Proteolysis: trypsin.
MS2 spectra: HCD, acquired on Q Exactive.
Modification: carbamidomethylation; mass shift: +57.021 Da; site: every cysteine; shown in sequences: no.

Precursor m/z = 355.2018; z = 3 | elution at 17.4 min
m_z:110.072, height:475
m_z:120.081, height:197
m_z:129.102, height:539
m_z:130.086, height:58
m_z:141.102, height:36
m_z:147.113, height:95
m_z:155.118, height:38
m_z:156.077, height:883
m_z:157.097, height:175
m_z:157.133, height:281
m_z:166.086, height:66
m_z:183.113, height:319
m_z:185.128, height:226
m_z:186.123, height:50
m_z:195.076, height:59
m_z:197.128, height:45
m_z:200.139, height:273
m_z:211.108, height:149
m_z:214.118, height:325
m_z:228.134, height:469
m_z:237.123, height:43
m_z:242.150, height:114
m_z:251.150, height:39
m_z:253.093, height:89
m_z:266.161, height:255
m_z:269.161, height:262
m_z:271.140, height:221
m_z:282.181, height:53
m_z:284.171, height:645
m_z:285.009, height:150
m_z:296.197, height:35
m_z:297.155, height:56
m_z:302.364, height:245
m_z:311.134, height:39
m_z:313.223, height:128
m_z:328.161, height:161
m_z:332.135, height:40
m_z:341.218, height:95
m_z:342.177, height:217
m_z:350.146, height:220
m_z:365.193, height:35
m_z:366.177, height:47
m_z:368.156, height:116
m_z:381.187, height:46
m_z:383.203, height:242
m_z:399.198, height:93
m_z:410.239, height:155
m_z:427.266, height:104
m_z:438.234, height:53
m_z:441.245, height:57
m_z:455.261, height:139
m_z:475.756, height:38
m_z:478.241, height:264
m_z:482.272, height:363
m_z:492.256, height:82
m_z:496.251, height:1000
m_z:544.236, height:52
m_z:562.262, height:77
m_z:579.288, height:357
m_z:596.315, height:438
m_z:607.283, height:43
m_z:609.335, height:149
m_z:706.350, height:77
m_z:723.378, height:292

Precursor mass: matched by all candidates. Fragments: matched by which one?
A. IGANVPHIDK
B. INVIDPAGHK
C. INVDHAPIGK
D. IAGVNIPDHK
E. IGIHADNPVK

The peptide is IAGVNIPDHK (D).

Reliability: 0.99
Peak labels:
imm H 110.07
y1-H2O+ 129.10
y1-NH3+ 130.09
y1+ 147.11
a2+ 157.13
b2+ 185.13
int(AGV) 228.13
b3+ 242.15
y2-H2O+ 266.16
int(GVN) 271.14
y2+ 284.17
a4+ 313.22
b4+ 341.22
int(AGVN) 342.18
int(PDH) 350.15
y3-H2O+ 381.19
y3+ 399.20
a5+ 427.27
b5-NH3+ 438.23
b5+ 455.26
y9++ 475.76
y4-H2O+ 478.24
y4+ 496.25
y5+ 609.34
y6-NH3+ 706.35
y6+ 723.38